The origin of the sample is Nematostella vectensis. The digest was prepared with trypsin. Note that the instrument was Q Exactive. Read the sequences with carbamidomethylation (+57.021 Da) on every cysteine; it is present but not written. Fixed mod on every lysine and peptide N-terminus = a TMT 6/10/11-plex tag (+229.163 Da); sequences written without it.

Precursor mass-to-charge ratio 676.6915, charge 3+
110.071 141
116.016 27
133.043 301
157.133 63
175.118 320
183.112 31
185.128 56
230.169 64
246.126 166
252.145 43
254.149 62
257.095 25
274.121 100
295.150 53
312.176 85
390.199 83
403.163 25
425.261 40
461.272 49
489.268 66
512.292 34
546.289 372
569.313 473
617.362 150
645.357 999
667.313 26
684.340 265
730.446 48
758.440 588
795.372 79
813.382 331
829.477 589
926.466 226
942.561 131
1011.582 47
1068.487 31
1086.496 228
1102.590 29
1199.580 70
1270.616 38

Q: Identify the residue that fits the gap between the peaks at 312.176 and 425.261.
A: Difference 113.085, in line with leucine or isoleucine (L/I) (residue mass 113.084).

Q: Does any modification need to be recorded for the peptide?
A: No.

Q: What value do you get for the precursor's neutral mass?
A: By the relation M = (m/z − 1.00728) × 3, M is 2027.053 Da.

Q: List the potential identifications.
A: CVGVIALCLEDGSLHR (99%)

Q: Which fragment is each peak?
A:
110.071,immonium H
133.043,immonium C(cam)
157.133,int(IA-28)
175.118,y(1)
185.128,int(IA)
230.169,tag ion
246.126,int(LC-28)
274.121,int(LC)
295.150,y(2)-17
312.176,y(2)
390.199,b(1)
403.163,int(CLE)
425.261,y(3)
461.272,a(2)
489.268,b(2)
512.292,y(4)
546.289,b(3)
569.313,y(5)
617.362,a(4)
645.357,b(4)
667.313,y(6)-17
684.340,y(6)
730.446,a(5)
758.440,b(5)
795.372,y(7)-18
813.382,y(7)
829.477,b(6)
926.466,y(8)
942.561,b(7)
1068.487,y(9)-18
1086.496,y(9)
1102.590,b(8)
1199.580,y(10)
1270.616,y(11)

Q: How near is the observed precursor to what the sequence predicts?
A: The computed m/z is 676.6904; the error is therefore +1.6 ppm.

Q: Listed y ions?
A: y1, y2, y3, y4, y5, y6, y7, y8, y9, y10 and y11.

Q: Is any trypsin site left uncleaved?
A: No missed sites.

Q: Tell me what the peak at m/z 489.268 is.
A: m/z 489.268 is identified as b(2), representing the first 2 residues (CV), charge 1+.